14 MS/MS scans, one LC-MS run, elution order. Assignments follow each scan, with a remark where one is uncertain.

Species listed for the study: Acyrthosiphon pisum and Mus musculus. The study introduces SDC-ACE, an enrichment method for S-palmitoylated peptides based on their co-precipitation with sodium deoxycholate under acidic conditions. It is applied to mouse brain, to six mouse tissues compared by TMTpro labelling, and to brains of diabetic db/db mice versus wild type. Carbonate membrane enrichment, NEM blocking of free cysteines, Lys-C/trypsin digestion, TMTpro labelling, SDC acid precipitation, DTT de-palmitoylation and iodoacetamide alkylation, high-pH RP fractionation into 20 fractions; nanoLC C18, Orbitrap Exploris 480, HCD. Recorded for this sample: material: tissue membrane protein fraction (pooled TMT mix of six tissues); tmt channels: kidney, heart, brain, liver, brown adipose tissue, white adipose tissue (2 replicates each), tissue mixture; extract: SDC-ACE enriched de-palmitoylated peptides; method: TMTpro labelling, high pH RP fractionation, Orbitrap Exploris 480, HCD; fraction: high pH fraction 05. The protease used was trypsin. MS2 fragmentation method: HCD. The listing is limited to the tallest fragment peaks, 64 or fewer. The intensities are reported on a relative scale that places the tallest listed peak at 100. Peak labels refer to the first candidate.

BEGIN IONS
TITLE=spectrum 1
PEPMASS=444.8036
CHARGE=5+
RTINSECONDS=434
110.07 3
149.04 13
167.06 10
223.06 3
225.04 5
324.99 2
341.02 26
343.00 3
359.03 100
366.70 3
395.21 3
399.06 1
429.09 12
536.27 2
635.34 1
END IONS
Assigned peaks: 110.07 = immonium H
Assignment: GERHGSSSGSSSRYGQHGSGSR 0.60; alternatively something unlisted 0.40
Precursor neutral mass: 2218.982 Da

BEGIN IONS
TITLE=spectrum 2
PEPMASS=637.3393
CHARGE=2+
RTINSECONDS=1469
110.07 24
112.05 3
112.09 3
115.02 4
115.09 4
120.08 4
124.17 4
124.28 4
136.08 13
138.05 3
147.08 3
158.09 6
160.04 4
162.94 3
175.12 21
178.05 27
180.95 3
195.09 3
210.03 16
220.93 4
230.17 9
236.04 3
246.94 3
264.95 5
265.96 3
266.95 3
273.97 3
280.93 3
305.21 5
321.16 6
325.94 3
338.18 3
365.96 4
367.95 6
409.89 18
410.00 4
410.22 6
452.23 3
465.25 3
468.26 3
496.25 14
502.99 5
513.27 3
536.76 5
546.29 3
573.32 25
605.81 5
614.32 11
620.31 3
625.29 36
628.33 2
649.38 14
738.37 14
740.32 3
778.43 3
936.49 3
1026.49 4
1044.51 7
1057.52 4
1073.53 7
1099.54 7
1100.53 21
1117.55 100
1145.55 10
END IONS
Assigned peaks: 175.12 = y(1), 338.18 = y(2), 496.25 = y(4), 625.29 = y(5), 740.32 = y(6), 649.38 = b(3), 778.43 = b(4), 936.49 = b(6), 158.09 = y(1)-NH3, 321.16 = y(2)-NH3, 628.33 = p-H2O++, 112.09 = immonium R-NH3, 136.08 = immonium Y, 305.21 = intact tag
Assignment: K[+304.2071]TDEGTYR 0.40; alternatively [+304.2071]-KTDEGTYR 0.30; alternatively something unlisted 0.30
Same sequence; the site is what is uncertain.
Precursor neutral mass: 1272.664 Da

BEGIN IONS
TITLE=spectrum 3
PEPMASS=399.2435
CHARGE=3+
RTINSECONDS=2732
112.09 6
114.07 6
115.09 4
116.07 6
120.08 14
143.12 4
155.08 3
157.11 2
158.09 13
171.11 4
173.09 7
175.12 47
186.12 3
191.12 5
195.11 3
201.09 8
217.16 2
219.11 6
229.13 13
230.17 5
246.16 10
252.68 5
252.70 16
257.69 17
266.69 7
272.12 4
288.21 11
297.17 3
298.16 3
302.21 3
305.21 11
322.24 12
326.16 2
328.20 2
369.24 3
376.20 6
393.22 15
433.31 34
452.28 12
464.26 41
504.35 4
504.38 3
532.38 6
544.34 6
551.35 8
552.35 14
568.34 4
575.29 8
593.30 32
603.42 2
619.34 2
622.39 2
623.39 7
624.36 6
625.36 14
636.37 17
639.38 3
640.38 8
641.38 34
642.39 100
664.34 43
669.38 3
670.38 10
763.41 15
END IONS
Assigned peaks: 175.12 = y(1), 246.16 = y(2), 393.22 = y(3), 464.26 = y(4), 593.30 = y(5), 664.34 = y(6), 763.41 = y(7), 433.31 = b(1), 217.16 = b(1)++, 532.38 = b(2), 266.69 = b(2)++, 603.42 = b(3), 302.21 = b(3)++, 157.11 = y(1)-H2O, 158.09 = y(1)-NH3, 229.13 = y(2)-NH3, 376.20 = y(3)-NH3, 575.29 = y(5)-H2O, 257.69 = b(2)-H2O++, 504.38 = a(2), 143.12 = internal VA-CO, 171.11 = internal VA, 173.09 = internal AE-CO, 191.12 = internal AF-CO, 201.09 = internal AE, 219.11 = internal AF, 272.12 = internal AEA, 112.09 = immonium R-NH3, 120.08 = immonium F, 305.21 = intact tag
Assignment: [+304.2071]-KVAEAFAR 0.95
PTMs: a TMTpro tag on the N-terminus
Precursor neutral mass: 1194.709 Da
Residues whose order the peaks leave open: none

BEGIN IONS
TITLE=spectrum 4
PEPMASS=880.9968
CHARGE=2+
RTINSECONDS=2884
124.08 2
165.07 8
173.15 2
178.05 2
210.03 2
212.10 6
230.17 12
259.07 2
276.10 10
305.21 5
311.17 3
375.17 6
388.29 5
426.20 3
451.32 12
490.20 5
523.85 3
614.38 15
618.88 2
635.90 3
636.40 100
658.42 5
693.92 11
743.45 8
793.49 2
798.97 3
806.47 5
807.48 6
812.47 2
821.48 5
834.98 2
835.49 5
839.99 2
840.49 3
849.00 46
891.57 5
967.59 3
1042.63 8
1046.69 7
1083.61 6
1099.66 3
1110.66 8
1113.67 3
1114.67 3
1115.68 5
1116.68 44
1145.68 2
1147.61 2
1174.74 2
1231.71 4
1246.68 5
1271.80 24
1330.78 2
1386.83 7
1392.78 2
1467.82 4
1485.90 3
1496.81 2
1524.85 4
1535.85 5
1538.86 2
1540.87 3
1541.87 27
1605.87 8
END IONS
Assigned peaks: 451.32 = y(1), 614.38 = y(2), 1046.69 = y(3), 1174.74 = y(4), 1271.80 = y(5), 636.40 = y(5)++, 1386.83 = y(6), 693.92 = y(6)++, 1485.90 = y(7), 743.45 = y(7)++, 807.48 = y(8)++, 276.10 = b(2), 375.17 = b(3), 490.20 = b(4), 1147.61 = b(7), 798.97 = y(8)-NH3++, 212.10 = b(2)-CH4SO, 259.07 = b(2)-NH3, 311.17 = b(3)-CH4SO, 426.20 = b(4)-CH4SO, 1083.61 = b(7)-CH4SO, 1246.68 = b(8)-CH4SO, 849.00 = p-CH4SO++, 658.42 = internal PQK[+304.2071], 821.48 = internal PQK[+304.2071]Y, 305.21 = intact tag
Assignment: M[+15.9949]QVDPQK[+304.2071]YK[+304.2071] 0.99
PTMs: oxidation on M1, a TMTpro tag on K7 and a TMTpro tag on K9
Precursor neutral mass: 1759.979 Da
Residues whose order the peaks leave open: none

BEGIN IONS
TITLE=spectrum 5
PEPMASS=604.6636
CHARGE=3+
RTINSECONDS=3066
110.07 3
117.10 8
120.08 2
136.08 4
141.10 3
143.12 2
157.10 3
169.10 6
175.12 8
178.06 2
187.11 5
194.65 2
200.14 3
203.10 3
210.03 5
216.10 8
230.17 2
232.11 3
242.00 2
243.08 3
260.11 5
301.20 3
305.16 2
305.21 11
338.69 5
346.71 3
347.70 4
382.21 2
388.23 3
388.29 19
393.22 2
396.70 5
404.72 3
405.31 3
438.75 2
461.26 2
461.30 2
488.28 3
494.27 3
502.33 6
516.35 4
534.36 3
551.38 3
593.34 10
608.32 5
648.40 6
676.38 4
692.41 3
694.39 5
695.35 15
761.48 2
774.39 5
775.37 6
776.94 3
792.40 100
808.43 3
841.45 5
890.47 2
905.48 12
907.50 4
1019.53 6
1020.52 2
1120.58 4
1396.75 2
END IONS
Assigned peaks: 175.12 = y(1), 393.22 = y(3), 494.27 = y(4), 608.32 = y(5), 695.35 = y(6), 792.40 = y(7), 396.70 = y(7)++, 905.48 = y(8), 1019.53 = y(9), 1120.58 = y(10), 776.94 = y(11)++, 260.11 = b(2), 692.41 = b(3), 346.71 = b(3)++, 907.50 = b(5), 305.16 = y(2)-NH3, 774.39 = y(7)-H2O, 775.37 = y(7)-NH3, 388.23 = b(4)-H2O++, 890.47 = b(5)-NH3, 232.11 = a(2), 216.10 = internal TN, 516.35 = internal K[+304.2071]T-H2O, 534.36 = internal K[+304.2071]T, 593.34 = internal C[+57.0215]K[+304.2071], 648.40 = internal K[+304.2071]TN, 676.38 = internal C[+57.0215]K[+304.2071]T-H2O, 694.39 = internal C[+57.0215]K[+304.2071]T, 761.48 = internal K[+304.2071]TNL, 808.43 = internal C[+57.0215]K[+304.2071]TN, 120.08 = immonium F, 305.21 = intact tag
Assignment: VC[+57.0215]K[+304.2071]TNLPSNTAFR 0.99
PTMs: carbamidomethylation on C2 and a TMTpro tag on K3
Precursor neutral mass: 1810.969 Da
Residues whose order the peaks leave open: V1-C2, A11-F12

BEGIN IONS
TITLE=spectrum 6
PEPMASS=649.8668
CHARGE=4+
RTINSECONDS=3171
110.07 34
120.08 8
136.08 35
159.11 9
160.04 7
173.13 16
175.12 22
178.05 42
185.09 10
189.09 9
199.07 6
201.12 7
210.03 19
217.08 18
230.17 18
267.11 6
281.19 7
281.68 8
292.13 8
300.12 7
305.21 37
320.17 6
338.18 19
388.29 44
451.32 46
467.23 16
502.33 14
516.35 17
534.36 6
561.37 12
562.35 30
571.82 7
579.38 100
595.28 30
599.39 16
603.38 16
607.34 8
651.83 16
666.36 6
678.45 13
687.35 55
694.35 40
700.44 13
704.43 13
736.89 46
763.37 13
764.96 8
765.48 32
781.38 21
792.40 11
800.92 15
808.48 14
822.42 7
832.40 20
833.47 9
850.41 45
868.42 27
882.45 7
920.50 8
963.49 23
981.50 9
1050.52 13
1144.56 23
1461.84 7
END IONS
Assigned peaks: 451.32 = y(1), 579.38 = y(2), 678.45 = y(3), 765.48 = y(4), 599.39 = y(5)++, 700.44 = y(7)++, 764.96 = y(8)++, 808.48 = y(9)++, 201.12 = b(2), 338.18 = b(3), 467.23 = b(4), 595.28 = b(5), 694.35 = b(6), 781.38 = b(7), 868.42 = b(8), 981.50 = b(9), 561.37 = y(2)-H2O, 562.35 = y(2)-NH3, 281.68 = y(2)-NH3++, 320.17 = b(3)-H2O, 763.37 = b(7)-H2O, 850.41 = b(8)-H2O, 963.49 = b(9)-H2O, 1050.52 = b(10)-H2O, 173.13 = a(2), 666.36 = a(6), 189.09 = internal SE-CO, 199.07 = internal SE-H2O, 217.08 = internal SE, 267.11 = internal HE, 516.35 = internal TK[+304.2071]-H2O, 534.36 = internal TK[+304.2071], 110.07 = immonium H, 305.21 = intact tag
Assignment: SIHEQVSSISETTK[+304.2071]SVQK[+304.2071] 0.99
PTMs: a TMTpro tag on K14 and a TMTpro tag on K18
Precursor neutral mass: 2595.438 Da
Residues whose order the peaks leave open: S1-I2

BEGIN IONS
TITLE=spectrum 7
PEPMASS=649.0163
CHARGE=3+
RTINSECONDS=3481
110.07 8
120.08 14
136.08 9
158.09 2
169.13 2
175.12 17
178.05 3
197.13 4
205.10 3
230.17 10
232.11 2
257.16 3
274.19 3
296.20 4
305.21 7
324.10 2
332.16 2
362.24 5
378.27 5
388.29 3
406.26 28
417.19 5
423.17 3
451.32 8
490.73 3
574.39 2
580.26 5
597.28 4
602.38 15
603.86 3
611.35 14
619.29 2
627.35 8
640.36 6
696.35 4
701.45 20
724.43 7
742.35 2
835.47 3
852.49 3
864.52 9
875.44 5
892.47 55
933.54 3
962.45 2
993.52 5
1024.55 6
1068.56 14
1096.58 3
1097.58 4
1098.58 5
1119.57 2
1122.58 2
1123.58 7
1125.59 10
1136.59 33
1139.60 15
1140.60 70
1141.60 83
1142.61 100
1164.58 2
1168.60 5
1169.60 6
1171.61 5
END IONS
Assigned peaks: 451.32 = y(1), 611.35 = y(2), 724.43 = y(3), 852.49 = y(4), 205.10 = b(2), 742.35 = b(7), 490.73 = b(9)++, 835.47 = y(4)-NH3, 962.45 = b(9)-H2O, 110.07 = immonium H, 120.08 = immonium F, 305.21 = intact tag
Assignment: FGLESHAHTIQIC[+57.0215]K[+304.2071] 0.90
PTMs: carbamidomethylation on C13 and a TMTpro tag on K14
Precursor neutral mass: 1944.027 Da
Residues whose order the peaks leave open: F1-G2, L3-A7, H8-T9

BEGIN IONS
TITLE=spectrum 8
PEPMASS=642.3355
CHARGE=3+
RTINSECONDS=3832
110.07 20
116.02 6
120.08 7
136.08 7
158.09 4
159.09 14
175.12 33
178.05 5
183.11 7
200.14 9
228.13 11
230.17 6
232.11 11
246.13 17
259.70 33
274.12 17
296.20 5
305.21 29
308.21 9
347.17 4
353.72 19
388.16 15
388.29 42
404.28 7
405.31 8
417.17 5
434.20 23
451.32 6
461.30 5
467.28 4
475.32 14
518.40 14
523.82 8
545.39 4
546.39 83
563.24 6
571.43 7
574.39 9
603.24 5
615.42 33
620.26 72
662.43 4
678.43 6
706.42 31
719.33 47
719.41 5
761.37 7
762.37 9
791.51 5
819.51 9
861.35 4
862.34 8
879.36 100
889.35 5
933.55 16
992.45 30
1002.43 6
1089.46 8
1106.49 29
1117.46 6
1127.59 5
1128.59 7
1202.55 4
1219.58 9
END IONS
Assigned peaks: 175.12 = y(1), 347.17 = y(3), 434.20 = y(4), 563.24 = y(5), 620.26 = y(6), 719.33 = y(7), 879.36 = y(8), 992.45 = y(9), 1106.49 = y(10), 1219.58 = y(11), 546.39 = b(2), 706.42 = b(3), 353.72 = b(3)++, 819.51 = b(4), 933.55 = b(5), 467.28 = b(5)++, 523.82 = b(6)++, 158.09 = y(1)-NH3, 417.17 = y(4)-NH3, 603.24 = y(6)-NH3, 861.35 = y(8)-H2O, 862.34 = y(8)-NH3, 1089.46 = y(10)-NH3, 1202.55 = y(11)-NH3, 405.31 = a(1), 518.40 = a(2), 678.43 = a(3), 791.51 = a(4), 200.14 = internal LN-CO, 228.13 = internal LN, 246.13 = internal LC[+57.0215]-CO, 274.12 = internal LC[+57.0215], 388.16 = internal C[+57.0215]LN, 305.21 = intact tag
Assignment: K[+304.2071]LC[+57.0215]LNIC[+57.0215]VGESGDR 0.70; alternatively [+304.2071]-KLC[+57.0215]LNIC[+57.0215]VGESGDR 0.30
Same sequence; the site is what is uncertain.
Precursor neutral mass: 1923.985 Da

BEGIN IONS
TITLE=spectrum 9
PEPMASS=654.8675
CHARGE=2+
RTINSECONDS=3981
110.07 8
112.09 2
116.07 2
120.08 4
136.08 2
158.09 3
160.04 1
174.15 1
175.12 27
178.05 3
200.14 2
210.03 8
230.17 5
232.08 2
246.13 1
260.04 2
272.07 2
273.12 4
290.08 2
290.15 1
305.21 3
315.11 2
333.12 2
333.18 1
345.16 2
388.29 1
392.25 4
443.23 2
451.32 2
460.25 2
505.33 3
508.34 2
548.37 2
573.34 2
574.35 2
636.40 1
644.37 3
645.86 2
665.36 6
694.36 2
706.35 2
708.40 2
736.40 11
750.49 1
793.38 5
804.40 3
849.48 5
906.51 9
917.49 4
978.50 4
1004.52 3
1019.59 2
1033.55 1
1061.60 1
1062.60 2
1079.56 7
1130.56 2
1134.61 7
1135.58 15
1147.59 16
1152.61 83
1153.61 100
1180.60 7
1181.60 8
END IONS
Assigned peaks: 175.12 = y(1), 290.15 = y(2), 460.25 = y(4), 573.34 = y(5), 644.37 = y(6), 804.40 = y(7), 917.49 = y(8), 392.25 = b(1), 505.33 = b(2), 665.36 = b(3), 736.40 = b(4), 849.48 = b(5), 906.51 = b(6), 1019.59 = b(7), 1134.61 = b(8), 158.09 = y(1)-NH3, 273.12 = y(2)-NH3, 443.23 = y(4)-NH3, 708.40 = a(4), 645.86 = p-H2O++, 345.16 = internal LC[+57.0215]A, 112.09 = immonium R-NH3, 305.21 = intact tag
Assignment: [+304.2071]-SLC[+57.0215]ALGIDR 0.99
PTMs: a TMTpro tag on the N-terminus and carbamidomethylation on C3
Precursor neutral mass: 1307.720 Da
Residues whose order the peaks leave open: none

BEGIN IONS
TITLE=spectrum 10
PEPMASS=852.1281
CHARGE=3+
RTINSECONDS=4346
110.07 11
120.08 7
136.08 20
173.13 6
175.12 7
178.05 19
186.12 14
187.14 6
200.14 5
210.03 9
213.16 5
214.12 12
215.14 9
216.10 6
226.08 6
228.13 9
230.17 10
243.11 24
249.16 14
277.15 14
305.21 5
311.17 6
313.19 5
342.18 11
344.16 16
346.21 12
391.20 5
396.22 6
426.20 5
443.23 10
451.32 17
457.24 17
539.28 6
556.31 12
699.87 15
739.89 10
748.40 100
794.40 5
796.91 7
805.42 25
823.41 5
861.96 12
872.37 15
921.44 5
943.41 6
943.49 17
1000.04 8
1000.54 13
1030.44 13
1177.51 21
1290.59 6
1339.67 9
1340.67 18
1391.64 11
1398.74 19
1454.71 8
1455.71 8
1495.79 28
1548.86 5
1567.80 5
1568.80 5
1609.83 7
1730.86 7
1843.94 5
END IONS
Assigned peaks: 451.32 = y(1), 1398.74 = y(8), 699.87 = y(8)++, 748.40 = y(9)++, 1609.83 = y(10), 805.42 = y(10)++, 861.96 = y(11)++, 943.49 = y(12)++, 1000.04 = y(13)++, 215.14 = b(2), 457.24 = b(4), 556.31 = b(5), 739.89 = y(9)-NH3++, 796.91 = y(10)-NH3++, 311.17 = b(3)-H2O, 539.28 = b(5)-NH3, 187.14 = a(2), 200.14 = internal QV-CO, 213.16 = internal VI, 216.10 = internal TN, 228.13 = internal QV, 243.11 = internal NQ, 249.16 = internal IY-CO, 277.15 = internal IY, 342.18 = internal NQV, 344.16 = internal TNQ, 391.20 = internal YLN, 443.23 = internal TNQV, 136.08 = immonium Y, 305.21 = intact tag, 1000.54 = y(13)++ iso1
Assignment: ITNQVIYLNPPIEEC[+57.0215]RYK[+304.2071] 0.99
PTMs: carbamidomethylation on C15 and a TMTpro tag on K18
Precursor neutral mass: 2553.362 Da
Residues whose order the peaks leave open: I1-T2, N3-Q4, P11-Y17

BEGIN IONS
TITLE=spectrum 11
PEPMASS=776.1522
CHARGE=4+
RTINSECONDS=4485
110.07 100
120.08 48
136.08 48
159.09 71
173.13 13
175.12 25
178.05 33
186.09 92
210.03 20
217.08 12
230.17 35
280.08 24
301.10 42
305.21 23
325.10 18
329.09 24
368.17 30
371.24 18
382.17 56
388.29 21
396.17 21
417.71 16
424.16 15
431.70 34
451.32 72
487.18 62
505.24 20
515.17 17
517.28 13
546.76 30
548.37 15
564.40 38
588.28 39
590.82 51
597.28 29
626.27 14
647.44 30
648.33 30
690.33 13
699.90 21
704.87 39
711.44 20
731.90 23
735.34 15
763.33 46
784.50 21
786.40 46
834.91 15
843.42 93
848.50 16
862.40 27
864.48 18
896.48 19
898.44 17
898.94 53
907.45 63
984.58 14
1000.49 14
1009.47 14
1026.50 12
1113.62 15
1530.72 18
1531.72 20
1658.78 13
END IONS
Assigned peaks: 451.32 = y(1), 564.40 = y(2), 711.44 = y(3), 848.50 = y(4), 731.90 = y(10)++, 896.48 = y(13)++, 626.27 = b(6), 763.33 = b(7), 382.17 = b(7)++, 862.40 = b(8), 431.70 = b(8)++, 1009.47 = b(9), 505.24 = b(9)++, 647.44 = y(3)-CH4SO, 784.50 = y(4)-CH4SO, 984.58 = y(6)-CH4SO, 1113.62 = y(7)-CH4SO, 699.90 = y(10)-CH4SO++, 864.48 = y(13)-CH4SO++, 546.76 = b(10)-H2O++, 597.28 = b(11)-H2O++, 690.33 = b(13)-H2O++, 735.34 = a(7), 110.07 = immonium H, 120.08 = immonium F, 305.21 = intact tag
Assignment: ASVHC[+57.0215]AHVFTTVSEITAIEAEHM[+15.9949]LK[+304.2071] 0.90
PTMs: carbamidomethylation on C5, oxidation on M23 and a TMTpro tag on K25
Precursor neutral mass: 3100.580 Da
Residues whose order the peaks leave open: A1-A6, T10-V12, S13-I15, T16-E21

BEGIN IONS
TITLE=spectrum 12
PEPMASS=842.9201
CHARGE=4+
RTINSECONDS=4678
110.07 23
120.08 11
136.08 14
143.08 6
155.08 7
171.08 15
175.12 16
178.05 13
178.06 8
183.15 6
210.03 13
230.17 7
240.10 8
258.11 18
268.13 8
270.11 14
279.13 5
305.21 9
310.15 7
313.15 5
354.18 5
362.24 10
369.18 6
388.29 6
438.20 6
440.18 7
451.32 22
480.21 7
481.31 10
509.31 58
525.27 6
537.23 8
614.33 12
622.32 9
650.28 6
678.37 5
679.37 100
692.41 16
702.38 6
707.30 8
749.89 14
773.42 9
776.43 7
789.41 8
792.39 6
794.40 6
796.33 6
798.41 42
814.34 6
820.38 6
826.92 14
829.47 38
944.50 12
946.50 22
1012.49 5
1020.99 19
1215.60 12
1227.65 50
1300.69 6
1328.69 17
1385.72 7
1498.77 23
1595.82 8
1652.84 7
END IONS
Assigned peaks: 175.12 = y(1), 692.41 = y(6), 829.47 = y(7), 944.50 = y(8), 1227.65 = y(11), 614.33 = y(11)++, 1385.72 = y(13), 749.89 = y(14)++, 1595.82 = y(15), 798.41 = y(15)++, 1652.84 = y(16), 826.92 = y(16)++, 1020.99 = y(20)++, 362.24 = b(1), 509.31 = b(2), 679.37 = b(4), 776.43 = b(5), 946.50 = b(7), 1215.60 = b(10), 1328.69 = b(11), 789.41 = y(15)-H2O++, 1012.49 = y(20)-NH3++, 481.31 = a(2), 1300.69 = a(11), 143.08 = internal P[+15.9949]G-CO, 155.08 = internal GP, 171.08 = internal P[+15.9949]G, 240.10 = internal P[+15.9949]GS-H2O, 258.11 = internal P[+15.9949]GS, 268.13 = internal P[+15.9949]GP, 270.11 = internal GPD, 369.18 = internal PP[+15.9949]GT, 438.20 = internal P[+15.9949]GPP[+15.9949]G, 440.18 = internal P[+15.9949]GPDG, 480.21 = internal PP[+15.9949]GPD, 537.23 = internal PP[+15.9949]GPDG, 110.07 = immonium H, 120.08 = immonium F, 305.21 = intact tag
Assignment: [+304.2071]-GFP[+15.9949]GPP[+15.9949]GPDGLP[+15.9949]GSMGPP[+15.9949]GTPSVDHGFLVTR 0.45; alternatively [+304.2071]-GFP[+15.9949]GPP[+15.9949]GPDGLPGSM[+15.9949]GPP[+15.9949]GTPSVDHGFLVTR 0.25; alternatively something unlisted 0.30
Same sequence; the site is what is uncertain.
Precursor neutral mass: 3367.651 Da

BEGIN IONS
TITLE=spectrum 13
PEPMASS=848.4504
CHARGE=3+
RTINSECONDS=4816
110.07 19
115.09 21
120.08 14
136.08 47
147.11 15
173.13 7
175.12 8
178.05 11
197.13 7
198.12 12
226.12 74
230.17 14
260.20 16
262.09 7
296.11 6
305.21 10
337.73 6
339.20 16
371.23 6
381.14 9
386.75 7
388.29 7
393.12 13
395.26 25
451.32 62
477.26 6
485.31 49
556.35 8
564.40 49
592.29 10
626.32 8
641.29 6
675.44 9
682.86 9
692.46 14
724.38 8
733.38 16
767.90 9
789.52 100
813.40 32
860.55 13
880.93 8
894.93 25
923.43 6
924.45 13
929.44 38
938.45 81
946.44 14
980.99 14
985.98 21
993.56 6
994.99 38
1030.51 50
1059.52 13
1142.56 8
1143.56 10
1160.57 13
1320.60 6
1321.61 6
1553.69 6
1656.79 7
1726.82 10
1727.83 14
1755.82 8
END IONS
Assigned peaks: 451.32 = y(1), 564.40 = y(2), 692.46 = y(3), 789.52 = y(4), 395.26 = y(4)++, 860.55 = y(5), 946.44 = b(8), 1059.52 = b(9), 1160.57 = b(10), 1320.60 = b(11), 675.44 = y(3)-NH3, 386.75 = y(4)-NH3++, 1142.56 = b(10)-H2O, 339.20 = internal PQI, 120.08 = immonium F, 136.08 = immonium Y, 305.21 = intact tag, 1143.56 = b(10)-H2O iso1, 1321.61 = b(11) iso1
Assignment: GNDQVRFELTC[+57.0215]YSLAPQIK[+304.2071] 0.99
PTMs: carbamidomethylation on C11 and a TMTpro tag on K19
Precursor neutral mass: 2542.329 Da
Residues whose order the peaks leave open: G1-E8, Y12-L14

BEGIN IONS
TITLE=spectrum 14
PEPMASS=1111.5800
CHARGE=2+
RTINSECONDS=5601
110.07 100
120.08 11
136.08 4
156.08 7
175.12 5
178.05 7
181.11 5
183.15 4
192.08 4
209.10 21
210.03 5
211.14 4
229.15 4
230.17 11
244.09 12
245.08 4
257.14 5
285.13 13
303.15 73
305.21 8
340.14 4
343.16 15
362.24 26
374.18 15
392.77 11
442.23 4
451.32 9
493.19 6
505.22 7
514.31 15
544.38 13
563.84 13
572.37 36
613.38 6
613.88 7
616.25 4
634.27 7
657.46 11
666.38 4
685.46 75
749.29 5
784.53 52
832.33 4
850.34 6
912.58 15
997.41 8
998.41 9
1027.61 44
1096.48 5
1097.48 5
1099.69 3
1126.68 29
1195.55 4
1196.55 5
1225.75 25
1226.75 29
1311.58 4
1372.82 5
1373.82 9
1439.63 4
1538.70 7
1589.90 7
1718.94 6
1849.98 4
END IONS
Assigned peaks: 303.15 = y(2), 374.18 = y(3), 505.22 = y(4), 634.27 = y(5), 749.29 = y(6), 850.34 = y(7), 997.41 = y(8), 1096.48 = y(9), 1195.55 = y(10), 362.24 = b(1), 572.37 = b(3), 685.46 = b(4), 784.53 = b(5), 912.58 = b(6), 1027.61 = b(7), 1126.68 = b(8), 1225.75 = b(9), 1372.82 = b(10), 285.13 = y(2)-H2O, 616.25 = y(5)-H2O, 832.33 = y(7)-H2O, 544.38 = a(3), 657.46 = a(4), 181.11 = internal AH-CO, 183.15 = internal PL-CO, 209.10 = internal AH, 211.14 = internal PL, 244.09 = internal QD, 245.08 = internal DE, 340.14 = internal MAH, 343.16 = internal VQD, 442.23 = internal VQDV, 493.19 = internal FTDE, 666.38 = internal PLLVQD, 110.07 = immonium H, 120.08 = immonium F, 305.21 = intact tag, 998.41 = y(8) iso1, 1097.48 = y(9) iso1, 1196.55 = y(10) iso1, 1226.75 = b(9) iso1
Assignment: [+304.2071]-GPLLVQDVVFTDEMAHF 0.99
PTMs: a TMTpro tag on the N-terminus
Precursor neutral mass: 2221.145 Da
Residues whose order the peaks leave open: P2-L3, H16-F17